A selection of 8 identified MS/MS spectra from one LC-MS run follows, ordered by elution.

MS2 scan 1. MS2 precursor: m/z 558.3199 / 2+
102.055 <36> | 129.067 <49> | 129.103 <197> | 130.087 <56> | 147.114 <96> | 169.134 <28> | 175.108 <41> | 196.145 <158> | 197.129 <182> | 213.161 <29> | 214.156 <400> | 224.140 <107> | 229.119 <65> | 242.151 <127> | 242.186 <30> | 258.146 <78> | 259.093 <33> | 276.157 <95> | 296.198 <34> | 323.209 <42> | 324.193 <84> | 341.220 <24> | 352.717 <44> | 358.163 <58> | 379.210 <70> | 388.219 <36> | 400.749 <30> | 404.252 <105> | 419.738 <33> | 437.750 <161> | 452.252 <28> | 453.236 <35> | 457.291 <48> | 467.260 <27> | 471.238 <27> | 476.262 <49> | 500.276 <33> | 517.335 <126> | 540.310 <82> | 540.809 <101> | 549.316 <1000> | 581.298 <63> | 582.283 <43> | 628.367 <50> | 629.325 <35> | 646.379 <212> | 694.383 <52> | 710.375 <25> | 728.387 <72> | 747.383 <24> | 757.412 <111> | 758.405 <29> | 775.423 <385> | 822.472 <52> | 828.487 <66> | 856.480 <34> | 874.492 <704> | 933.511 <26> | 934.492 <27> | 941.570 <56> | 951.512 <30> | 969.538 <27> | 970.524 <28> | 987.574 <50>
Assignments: 102.055 (immonium E), 129.103 (y1-H2O), 130.087 (y1-NH3), 147.114 (y1), 213.161 (int(IV)), 214.156 (a2), 224.140 (b2-H2O), 229.119 (int(VE)), 242.151 (b2), 242.186 (int(LK)), 258.146 (y2-H2O), 259.093 (int(EE)), 276.157 (y2), 323.209 (b3-H2O), 324.193 (b3-NH3), 341.220 (b3), 358.163 (int(VEE)), 379.210 (y6-H2O²⁺), 388.219 (y6²⁺), 404.252 (y3), 437.750 (y7²⁺), 452.252 (b4-H2O), 453.236 (b4-NH3), 476.262 (b8-H2O²⁺), 500.276 (int(EELK)), 517.335 (y4), 549.316 (p-H2O²⁺), 581.298 (b5-H2O), 582.283 (b5-NH3), 628.367 (y5-H2O), 646.379 (y5), 694.383 (b6-H2O), 757.412 (y6-H2O), 775.423 (y6), 822.472 (b7-H2O), 856.480 (y7-H2O), 874.492 (y7), 951.512 (b8-H2O), 969.538 (b8), 987.574 (y8)
Interpretation: QIVEELKEK
How sure: confident
Mods: none
Theoretical neutral mass: 1114.6234 Da
Mass error: +1.7 ppm
Bonds covered: 8 of 8
Source protein: Protein translocase subunit SecA (secA, A0A1M6BYY3)

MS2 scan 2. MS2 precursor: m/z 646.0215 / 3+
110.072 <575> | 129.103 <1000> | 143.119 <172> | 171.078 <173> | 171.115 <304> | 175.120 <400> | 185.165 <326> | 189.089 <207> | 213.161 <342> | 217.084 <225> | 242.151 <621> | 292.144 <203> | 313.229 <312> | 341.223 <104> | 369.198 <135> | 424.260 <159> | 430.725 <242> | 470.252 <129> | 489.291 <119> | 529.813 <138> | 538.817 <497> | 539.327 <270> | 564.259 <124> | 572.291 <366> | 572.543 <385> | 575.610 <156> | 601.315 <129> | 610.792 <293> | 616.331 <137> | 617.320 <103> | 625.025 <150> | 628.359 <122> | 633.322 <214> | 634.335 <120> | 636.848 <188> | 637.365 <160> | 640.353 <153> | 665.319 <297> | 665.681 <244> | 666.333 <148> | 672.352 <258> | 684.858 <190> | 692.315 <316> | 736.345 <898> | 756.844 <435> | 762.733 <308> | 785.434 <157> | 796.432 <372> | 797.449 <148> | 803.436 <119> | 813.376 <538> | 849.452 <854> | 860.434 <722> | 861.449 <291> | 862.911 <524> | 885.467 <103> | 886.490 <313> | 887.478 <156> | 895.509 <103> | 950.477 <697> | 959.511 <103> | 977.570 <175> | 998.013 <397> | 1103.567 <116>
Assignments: 110.072 (immonium H), 175.120 (y1), 430.725 (y7²⁺), 489.291 (b8²⁺), 529.813 (b9-H2O²⁺), 538.817 (b9²⁺), 617.320 (y5-NH3), 634.335 (y5), 640.353 (p-NH3³⁺), 796.432 (y7-CH4SO), 849.452 (b7), 860.434 (y7), 895.509 (y8-CH4SO), 959.511 (y8), 977.570 (b8)
Interpretation: RHLEEALKVPEM[Oxidation]IQAR
How sure: fairly confident
Mods: oxidation on M12
Theoretical neutral mass: 1935.0360 Da
Mass error: +3.4 ppm
Bonds covered: 5 of 15
Source protein: Tetratricopeptide repeat-containing protein (SAMN02745219_01555, A0A1M6FUH9)

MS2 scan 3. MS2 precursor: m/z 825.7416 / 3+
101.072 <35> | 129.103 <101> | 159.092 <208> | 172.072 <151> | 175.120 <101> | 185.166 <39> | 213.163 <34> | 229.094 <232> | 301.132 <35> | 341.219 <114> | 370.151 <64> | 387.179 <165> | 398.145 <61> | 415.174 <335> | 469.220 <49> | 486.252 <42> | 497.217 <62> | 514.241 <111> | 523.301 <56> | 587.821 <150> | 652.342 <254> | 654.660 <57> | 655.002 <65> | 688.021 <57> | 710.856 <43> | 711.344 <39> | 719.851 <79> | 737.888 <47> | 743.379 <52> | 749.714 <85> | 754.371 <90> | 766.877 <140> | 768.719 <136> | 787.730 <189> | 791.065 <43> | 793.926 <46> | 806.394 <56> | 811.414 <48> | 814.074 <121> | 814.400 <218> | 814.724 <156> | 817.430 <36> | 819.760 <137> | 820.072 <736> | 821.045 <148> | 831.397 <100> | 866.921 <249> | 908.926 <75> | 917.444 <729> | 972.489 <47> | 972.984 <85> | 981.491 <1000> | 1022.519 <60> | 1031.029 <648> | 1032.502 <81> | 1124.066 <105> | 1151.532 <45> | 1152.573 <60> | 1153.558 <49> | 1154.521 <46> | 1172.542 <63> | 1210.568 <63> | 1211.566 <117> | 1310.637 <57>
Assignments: 159.092 (immonium W), 172.072 (b2), 175.120 (y1), 229.094 (b3), 301.132 (int(GGW)), 387.179 (a4), 398.145 (b4-NH3), 415.174 (b4), 497.217 (b5-NH3), 514.241 (b5), 523.301 (y8²⁺), 587.821 (y9²⁺), 652.342 (y10²⁺), 743.379 (b7), 749.714 (y18³⁺), 766.877 (y12²⁺), 768.719 (y19³⁺), 787.730 (y20³⁺), 820.072 (p-NH3³⁺), 831.397 (y13²⁺), 866.921 (y14²⁺), 908.926 (y15-NH3²⁺), 917.444 (y15²⁺), 972.489 (y16-H2O²⁺), 972.984 (y16-NH3²⁺), 981.491 (y16²⁺), 1022.519 (y17-NH3²⁺), 1031.029 (y17²⁺), 1124.066 (y18²⁺), 1152.573 (y19²⁺), 1154.521 (b11-H2O), 1172.542 (b11)
Interpretation: NGGWVKTAENDEEREKLWSAR
How sure: confident
Mods: none
Theoretical neutral mass: 2474.1938 Da
Mass error: +3.7 ppm
Bonds covered: 13 of 20
Source protein: Glycolate oxidase (SAMN02745219_02946, A0A1M6KQQ4)

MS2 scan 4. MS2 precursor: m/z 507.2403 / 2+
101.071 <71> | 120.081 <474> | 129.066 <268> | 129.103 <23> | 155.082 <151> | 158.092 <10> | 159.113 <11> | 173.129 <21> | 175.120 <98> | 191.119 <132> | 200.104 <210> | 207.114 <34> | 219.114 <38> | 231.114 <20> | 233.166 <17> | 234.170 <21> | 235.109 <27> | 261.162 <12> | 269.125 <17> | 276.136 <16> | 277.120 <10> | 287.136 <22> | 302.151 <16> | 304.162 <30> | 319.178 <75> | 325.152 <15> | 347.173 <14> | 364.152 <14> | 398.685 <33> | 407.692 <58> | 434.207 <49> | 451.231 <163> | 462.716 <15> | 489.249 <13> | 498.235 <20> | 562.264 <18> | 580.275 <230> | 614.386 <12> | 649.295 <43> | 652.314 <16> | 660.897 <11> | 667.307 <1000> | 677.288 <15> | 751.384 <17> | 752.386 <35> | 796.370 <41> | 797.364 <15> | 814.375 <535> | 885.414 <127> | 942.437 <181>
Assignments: 101.071 (a2), 120.081 (immonium F), 129.066 (b2), 158.092 (y1-NH3), 175.120 (y1), 191.119 (int(AF-CO)), 200.104 (b3), 207.114 (int(FS-CO)), 219.114 (int(AF)), 235.109 (int(FS)), 276.136 (int(GAF)), 277.120 (int(EF)), 287.136 (y2-NH3), 304.162 (y2), 319.178 (a4), 325.152 (y5-H2O²⁺), 347.173 (b4), 364.152 (int(FSE)), 398.685 (y6-H2O²⁺), 407.692 (y6²⁺), 434.207 (b5), 451.231 (y3), 462.716 (y8-H2O²⁺), 498.235 (p-H2O²⁺), 562.264 (y4-H2O), 580.275 (y4), 649.295 (y5-H2O), 667.307 (y5), 796.370 (y6-H2O), 814.375 (y6), 885.414 (y7), 942.437 (y8)
Interpretation: AGAFSEFER
How sure: confident
Mods: none
Theoretical neutral mass: 1012.4614 Da
Mass error: +4.6 ppm
Bonds covered: 8 of 8

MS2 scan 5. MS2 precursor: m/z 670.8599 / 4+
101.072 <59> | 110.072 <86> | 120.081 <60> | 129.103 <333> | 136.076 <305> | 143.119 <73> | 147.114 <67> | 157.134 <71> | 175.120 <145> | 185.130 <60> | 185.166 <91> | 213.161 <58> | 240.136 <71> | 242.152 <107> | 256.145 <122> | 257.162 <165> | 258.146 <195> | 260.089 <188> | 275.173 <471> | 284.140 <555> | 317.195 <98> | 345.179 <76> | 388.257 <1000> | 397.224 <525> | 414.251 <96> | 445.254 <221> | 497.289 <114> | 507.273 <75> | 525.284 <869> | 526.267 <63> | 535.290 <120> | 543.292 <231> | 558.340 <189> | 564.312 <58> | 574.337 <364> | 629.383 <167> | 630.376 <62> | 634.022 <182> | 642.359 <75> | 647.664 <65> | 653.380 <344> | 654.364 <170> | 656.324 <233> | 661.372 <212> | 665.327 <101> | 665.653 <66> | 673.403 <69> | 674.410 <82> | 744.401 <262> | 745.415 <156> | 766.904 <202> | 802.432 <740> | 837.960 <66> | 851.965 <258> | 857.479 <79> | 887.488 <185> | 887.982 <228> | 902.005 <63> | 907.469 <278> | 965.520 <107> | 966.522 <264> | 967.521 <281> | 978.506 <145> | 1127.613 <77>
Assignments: 101.072 (immonium Q), 110.072 (immonium H), 129.103 (a2), 136.076 (immonium Y), 175.120 (y1), 240.136 (int(PAA)), 242.152 (int(AAV)), 260.089 (int(GSD)), 317.195 (y3), 445.254 (y4), 535.290 (b16³⁺), 558.340 (y5), 629.383 (y6), 744.401 (y7), 766.904 (b15²⁺), 802.432 (b16²⁺), 851.965 (b17²⁺), 887.488 (b18²⁺), 887.982 (b18²⁺ M+1), 907.469 (y8), 978.506 (y9)
Interpretation: VGVDVIKHKEGSDPAAVAYDALQAAR
How sure: fairly confident
Mods: none
Theoretical neutral mass: 2679.3980 Da
Mass error: +4.6 ppm
Bonds covered: 10 of 25
Source protein: Signal recognition particle receptor FtsY (ftsY, A0A1M6EKG7)

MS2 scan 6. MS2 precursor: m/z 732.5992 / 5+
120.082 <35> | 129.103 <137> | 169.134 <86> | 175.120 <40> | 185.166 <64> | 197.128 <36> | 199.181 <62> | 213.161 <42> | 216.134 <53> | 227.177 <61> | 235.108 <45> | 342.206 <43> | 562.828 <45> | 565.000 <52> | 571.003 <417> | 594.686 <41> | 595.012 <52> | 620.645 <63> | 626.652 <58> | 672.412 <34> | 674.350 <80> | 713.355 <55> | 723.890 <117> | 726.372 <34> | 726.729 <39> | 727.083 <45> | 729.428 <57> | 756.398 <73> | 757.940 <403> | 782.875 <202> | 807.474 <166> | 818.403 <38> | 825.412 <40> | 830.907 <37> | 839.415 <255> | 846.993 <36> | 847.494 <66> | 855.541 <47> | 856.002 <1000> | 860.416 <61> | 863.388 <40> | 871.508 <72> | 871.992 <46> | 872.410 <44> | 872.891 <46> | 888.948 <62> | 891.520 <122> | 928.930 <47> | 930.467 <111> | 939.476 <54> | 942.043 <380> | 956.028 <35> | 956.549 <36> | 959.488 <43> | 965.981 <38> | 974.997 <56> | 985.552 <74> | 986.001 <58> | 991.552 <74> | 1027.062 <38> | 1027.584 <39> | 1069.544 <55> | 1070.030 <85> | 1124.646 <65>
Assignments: 120.082 (immonium F), 169.134 (int(PV-CO)), 175.120 (y1), 185.166 (int(LV-CO)), 197.128 (int(PV)), 199.181 (int(IL-CO)), 213.161 (int(LV)), 216.134 (int(SK)), 227.177 (int(IL)), 235.108 (a2), 562.828 (y9-H2O²⁺), 571.003 (y15³⁺), 594.686 (y16³⁺), 626.652 (b17³⁺), 674.350 (b6), 729.428 (y12²⁺), 757.940 (y13²⁺), 782.875 (b14²⁺), 807.474 (y14²⁺), 830.907 (b15-NH3²⁺), 839.415 (b15²⁺), 846.993 (y15-H2O²⁺), 847.494 (y15-NH3²⁺), 856.002 (y15²⁺), 860.416 (b8), 888.948 (b16²⁺), 891.520 (y16²⁺), 930.467 (b17-H2O²⁺), 939.476 (b17²⁺), 942.043 (y17²⁺), 959.488 (b9), 965.981 (b18-H2O²⁺), 974.997 (b18²⁺)
Interpretation: DFSKPVGEVM[Oxidation]TKDNLVTAPVGTTLEQAKEILRR
How sure: fairly confident
Mods: oxidation on M10
Theoretical neutral mass: 3657.9400 Da
Mass error: +5.4 ppm
Bonds covered: 12 of 32
Source protein: Inosine-5'-monophosphate dehydrogenase (guaB, A0A1M6CIL3)

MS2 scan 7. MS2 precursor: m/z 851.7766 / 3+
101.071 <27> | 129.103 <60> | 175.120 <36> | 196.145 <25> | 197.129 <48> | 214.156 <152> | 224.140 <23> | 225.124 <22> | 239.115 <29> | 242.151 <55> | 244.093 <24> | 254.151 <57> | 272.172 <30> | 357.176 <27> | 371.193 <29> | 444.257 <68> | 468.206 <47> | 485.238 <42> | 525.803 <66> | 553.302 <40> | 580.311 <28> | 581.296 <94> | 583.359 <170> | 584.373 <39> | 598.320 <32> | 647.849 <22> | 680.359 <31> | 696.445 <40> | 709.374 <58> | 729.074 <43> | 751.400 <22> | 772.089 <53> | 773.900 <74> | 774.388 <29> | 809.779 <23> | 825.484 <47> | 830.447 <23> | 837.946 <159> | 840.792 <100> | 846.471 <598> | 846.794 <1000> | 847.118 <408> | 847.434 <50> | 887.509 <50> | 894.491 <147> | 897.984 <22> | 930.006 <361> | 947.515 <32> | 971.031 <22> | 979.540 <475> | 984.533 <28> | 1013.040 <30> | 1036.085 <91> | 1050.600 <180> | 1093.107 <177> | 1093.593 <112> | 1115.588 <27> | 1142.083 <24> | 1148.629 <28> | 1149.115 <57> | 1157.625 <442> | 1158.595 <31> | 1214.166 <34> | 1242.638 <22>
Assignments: 101.071 (immonium Q), 175.120 (y1), 254.151 (b3-H2O), 272.172 (y2), 525.803 (y9²⁺), 583.359 (y5), 647.849 (y11²⁺), 696.445 (y6), 825.484 (y7), 830.447 (p-CH4SO³⁺), 897.984 (y16²⁺), 947.515 (y17²⁺), 1013.040 (y18²⁺), 1050.600 (y9), 1115.588 (b10)
Interpretation: ATVEQMVEKVSGPM[Oxidation]PQEIPLTPR
How sure: fairly confident
Mods: oxidation on M14
Theoretical neutral mass: 2552.2978 Da
Mass error: +4.0 ppm
Bonds covered: 11 of 22
Source protein: ATP-dependent Clp protease ATP-binding subunit ClpC (SAMN02745219_02750, A0A1M6JZ95)

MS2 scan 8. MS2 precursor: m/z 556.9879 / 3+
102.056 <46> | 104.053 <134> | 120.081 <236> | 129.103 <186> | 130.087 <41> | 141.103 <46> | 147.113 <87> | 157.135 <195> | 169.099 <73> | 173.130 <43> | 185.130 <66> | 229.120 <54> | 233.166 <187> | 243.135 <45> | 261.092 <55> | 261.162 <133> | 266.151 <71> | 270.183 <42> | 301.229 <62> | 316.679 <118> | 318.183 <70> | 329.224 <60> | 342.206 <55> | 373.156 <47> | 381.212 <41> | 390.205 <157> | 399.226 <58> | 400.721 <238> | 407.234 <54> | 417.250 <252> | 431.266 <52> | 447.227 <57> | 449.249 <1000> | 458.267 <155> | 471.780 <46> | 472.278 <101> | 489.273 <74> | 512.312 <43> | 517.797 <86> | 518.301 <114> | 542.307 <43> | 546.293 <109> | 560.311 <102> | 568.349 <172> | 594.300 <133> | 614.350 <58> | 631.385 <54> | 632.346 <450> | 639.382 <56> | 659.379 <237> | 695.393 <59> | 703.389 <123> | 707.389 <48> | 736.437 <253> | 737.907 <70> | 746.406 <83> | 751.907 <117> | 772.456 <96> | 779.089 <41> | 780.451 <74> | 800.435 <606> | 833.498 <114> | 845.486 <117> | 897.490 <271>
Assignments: 102.056 (immonium E), 104.053 (immonium M), 120.081 (immonium F), 129.103 (y1-H2O), 130.087 (y1-NH3), 141.103 (int(PA-CO)), 147.113 (y1), 169.099 (int(PA)), 229.120 (int(EV)), 233.166 (a2), 243.135 (int(LE)), 261.162 (b2), 266.151 (int(PPA)), 270.183 (int(VIG)), 316.679 (y5²⁺), 342.206 (int(LEV)), 373.156 (int(PQM[Oxidation])), 390.205 (b3), 399.226 (int(EVIG)), 400.721 (y7²⁺), 407.234 (y3), 417.250 (y8-CH4SO²⁺), 449.249 (y8²⁺), 489.273 (b4), 568.349 (y5-CH4SO), 631.385 (a6), 632.346 (y5), 639.382 (y6-CH4SO), 659.379 (b6), 703.389 (y6), 736.437 (y7-CH4SO), 772.456 (b7), 800.435 (y7), 897.490 (y8)
Interpretation: FLEVIGLPPAPQM[Oxidation]IK
How sure: confident
Mods: oxidation on M13
Theoretical neutral mass: 1667.9321 Da
Mass error: +5.9 ppm
Bonds covered: 10 of 14
Source protein: Dissimilatory sulfite reductase alpha subunit (SAMN02745219_00872, A0A1M6D9M2)

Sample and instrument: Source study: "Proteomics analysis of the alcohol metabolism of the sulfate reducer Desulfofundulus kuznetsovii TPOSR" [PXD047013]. The material is from Desulfofundulus sp. TPOSR. Recorded for this sample: strain: TPOSR (DSM 110707); genome: GCF_011393055.1; material: cells; treatment: lactate (20 mM) as electron donor; time: mid-exponential phase. The peptides result from digestion with trypsin. Instrument used: Orbitrap Exploris 480. Fragmentation used: HCD.